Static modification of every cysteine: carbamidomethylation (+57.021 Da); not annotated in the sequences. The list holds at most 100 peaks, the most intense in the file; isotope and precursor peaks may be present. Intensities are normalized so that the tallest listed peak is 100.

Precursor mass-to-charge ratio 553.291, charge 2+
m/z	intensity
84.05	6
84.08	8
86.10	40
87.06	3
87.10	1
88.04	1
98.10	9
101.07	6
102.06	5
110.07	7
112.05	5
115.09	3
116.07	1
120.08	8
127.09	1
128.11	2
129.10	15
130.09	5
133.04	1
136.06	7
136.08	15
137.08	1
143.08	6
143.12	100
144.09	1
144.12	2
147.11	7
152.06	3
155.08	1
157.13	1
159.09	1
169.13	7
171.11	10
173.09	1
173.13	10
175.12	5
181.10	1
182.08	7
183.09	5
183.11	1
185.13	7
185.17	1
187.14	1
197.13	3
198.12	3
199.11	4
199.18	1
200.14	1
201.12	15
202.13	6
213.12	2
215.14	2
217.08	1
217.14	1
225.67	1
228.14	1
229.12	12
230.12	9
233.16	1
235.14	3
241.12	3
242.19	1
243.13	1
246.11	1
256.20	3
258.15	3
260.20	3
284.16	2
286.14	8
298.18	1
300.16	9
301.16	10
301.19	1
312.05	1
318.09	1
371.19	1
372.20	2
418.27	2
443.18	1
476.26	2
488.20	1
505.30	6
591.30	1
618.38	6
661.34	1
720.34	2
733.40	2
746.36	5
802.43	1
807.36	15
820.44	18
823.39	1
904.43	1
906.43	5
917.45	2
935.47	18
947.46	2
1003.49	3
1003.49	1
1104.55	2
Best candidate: not identified

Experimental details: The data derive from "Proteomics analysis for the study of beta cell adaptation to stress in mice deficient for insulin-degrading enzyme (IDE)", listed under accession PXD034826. This sample is of Mus musculus origin. The sample: strain: NOD; material: pancreatic islets. Digestion: trypsin. Analysis was carried out on timsTOF. Fragment peaks have been charge-reduced to 1+ wherever their charge could be determined.